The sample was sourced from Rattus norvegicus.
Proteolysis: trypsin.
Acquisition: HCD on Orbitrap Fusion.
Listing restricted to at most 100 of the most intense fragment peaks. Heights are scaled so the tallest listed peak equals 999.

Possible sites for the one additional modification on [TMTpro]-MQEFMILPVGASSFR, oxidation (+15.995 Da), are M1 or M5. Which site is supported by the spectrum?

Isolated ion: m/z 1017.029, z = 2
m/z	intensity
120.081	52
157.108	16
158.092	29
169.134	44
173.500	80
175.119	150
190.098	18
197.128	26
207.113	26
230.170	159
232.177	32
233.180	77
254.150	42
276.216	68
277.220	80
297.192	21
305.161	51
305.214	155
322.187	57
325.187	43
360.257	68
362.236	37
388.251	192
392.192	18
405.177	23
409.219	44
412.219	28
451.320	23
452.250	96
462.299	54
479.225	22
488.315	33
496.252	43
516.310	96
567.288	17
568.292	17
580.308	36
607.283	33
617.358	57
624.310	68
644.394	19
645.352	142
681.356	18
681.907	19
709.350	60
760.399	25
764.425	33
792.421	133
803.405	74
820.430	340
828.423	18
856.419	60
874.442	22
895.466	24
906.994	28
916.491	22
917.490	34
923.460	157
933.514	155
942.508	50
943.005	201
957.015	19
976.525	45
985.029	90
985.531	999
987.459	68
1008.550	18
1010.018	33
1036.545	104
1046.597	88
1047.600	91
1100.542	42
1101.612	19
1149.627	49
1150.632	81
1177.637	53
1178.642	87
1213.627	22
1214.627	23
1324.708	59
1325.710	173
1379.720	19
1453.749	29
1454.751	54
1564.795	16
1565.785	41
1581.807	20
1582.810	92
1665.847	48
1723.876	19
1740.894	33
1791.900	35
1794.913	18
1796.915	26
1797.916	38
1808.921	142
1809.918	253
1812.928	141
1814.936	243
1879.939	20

The modification lies on M1, hence [TMTpro]-M[Oxidation]QEFMILPVGASSFR. Placement on M1 fits b(1) at 452.250, b(3) at 709.350 and b(4) at 856.419; placement on M5 does not.

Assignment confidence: 99%
Fragment annotation:
- 120.081: F immonium
- 157.108: y(1)-H2O
- 158.092: y(1)-NH3
- 175.119: y(1)
- 254.150: internal PVG
- 305.161: y(2)-NH3
- 305.214: whole tag
- 322.187: y(2)
- 325.187: internal PVGA
- 392.192: y(3)-NH3
- 405.177: internal QEF
- 409.219: y(3)
- 412.219: internal PVGAS
- 452.250: b(1)
- 479.225: y(4)-NH3
- 496.252: y(4)
- 516.310: b(2)-CH4SO
- 567.288: y(5)
- 580.308: b(2)
- 607.283: y(6)-NH3
- 624.310: y(6)
- 645.352: b(3)-CH4SO
- 681.356: a(3)
- 709.350: b(3)
- 792.421: b(4)-CH4SO
- 803.405: y(8)-NH3
- 820.430: y(8)
- 828.423: a(4)
- 856.419: b(4)
- 916.491: y(9)-NH3
- 923.460: b(5)-CH4SO
- 933.514: y(9)
- 985.029: prec-CH4SO++
- 987.459: b(5)
- 1036.545: b(6)-CH4SO
- 1046.597: y(10)
- 1047.600: y(10) M+1
- 1100.542: b(6)
- 1149.627: b(7)-CH4SO
- 1177.637: y(11)
- 1213.627: b(7)
- 1214.627: b(7) M+1
- 1324.708: y(12)
- 1453.749: y(13)
- 1564.795: y(14)-NH3
- 1581.807: y(14)